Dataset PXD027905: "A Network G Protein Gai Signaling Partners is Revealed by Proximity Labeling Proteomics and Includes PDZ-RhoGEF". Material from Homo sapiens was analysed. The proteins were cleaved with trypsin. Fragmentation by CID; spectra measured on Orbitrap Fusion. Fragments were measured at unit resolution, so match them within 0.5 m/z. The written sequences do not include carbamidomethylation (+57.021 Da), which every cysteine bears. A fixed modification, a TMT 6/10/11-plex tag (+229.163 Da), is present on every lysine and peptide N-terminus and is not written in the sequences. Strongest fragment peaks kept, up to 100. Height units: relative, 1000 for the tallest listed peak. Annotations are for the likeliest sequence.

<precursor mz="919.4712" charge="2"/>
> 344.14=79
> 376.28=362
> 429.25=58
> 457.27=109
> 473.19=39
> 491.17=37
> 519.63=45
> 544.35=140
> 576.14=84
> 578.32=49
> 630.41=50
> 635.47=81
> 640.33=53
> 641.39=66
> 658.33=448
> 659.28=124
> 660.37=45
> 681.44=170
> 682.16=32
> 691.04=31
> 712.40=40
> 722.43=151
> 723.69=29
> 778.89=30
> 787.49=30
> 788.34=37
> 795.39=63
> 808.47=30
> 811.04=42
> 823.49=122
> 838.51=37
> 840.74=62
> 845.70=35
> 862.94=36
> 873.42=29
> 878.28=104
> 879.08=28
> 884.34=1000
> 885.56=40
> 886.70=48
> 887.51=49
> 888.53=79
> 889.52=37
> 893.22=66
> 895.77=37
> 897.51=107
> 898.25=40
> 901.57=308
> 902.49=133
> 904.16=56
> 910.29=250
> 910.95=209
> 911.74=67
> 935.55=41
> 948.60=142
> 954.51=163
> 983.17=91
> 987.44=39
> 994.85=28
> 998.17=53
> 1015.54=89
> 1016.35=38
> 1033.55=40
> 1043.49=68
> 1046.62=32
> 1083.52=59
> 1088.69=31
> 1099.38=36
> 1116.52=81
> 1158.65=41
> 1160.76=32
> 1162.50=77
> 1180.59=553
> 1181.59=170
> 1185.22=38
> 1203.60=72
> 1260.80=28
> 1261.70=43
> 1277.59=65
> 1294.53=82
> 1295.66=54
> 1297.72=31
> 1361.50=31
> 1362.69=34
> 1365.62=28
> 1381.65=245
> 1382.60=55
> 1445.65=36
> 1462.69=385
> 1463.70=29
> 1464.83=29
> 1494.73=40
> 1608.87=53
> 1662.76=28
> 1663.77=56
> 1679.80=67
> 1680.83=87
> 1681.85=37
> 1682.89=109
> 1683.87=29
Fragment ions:
376.28 → y1 +K
578.32 → y3 +SD
635.47 → y4 +G
722.43 → y5 +S
823.49 → y6 +T
954.51 → y7 +M
1083.52 → y8 +E
1180.59 → y9 +P
1294.53 → y10 +N
1381.65 → y11 +S
1494.73 → y12 +L
344.14 → b1 +N
457.27 → b2 +L
544.35 → b3 +S
658.33 → b4 +N
884.34 → b6 +PE
1015.54 → b7 +M
1116.52 → b8 +T
1203.60 → b9 +S
1462.69 → b12 +GSD
1162.50 → y9-H2O
1277.59 → y10-NH3
640.33 → b4-H2O
641.39 → b4-NH3
1445.65 → b12-NH3
429.25 → a2
630.41 → a4
910.29 → p-H2O²⁺
659.28 → b4 13C
1016.35 → b7 13C
1181.59 → y9 13C
1295.66 → y10 13C
1382.60 → y11 13C
1463.70 → b12 13C
Interpretation: NLSNPEMTSGSDK [high]
Modifications: only the fixed ones | Elemental formula: C70[13C]8H130N18[15N]2O28S | Matched intensity: 59% | Bonds covered: 11 of 12 | Protein match: NF-kappa-B-repressing factor (NKRF, O15226) | Protein positions: 184-196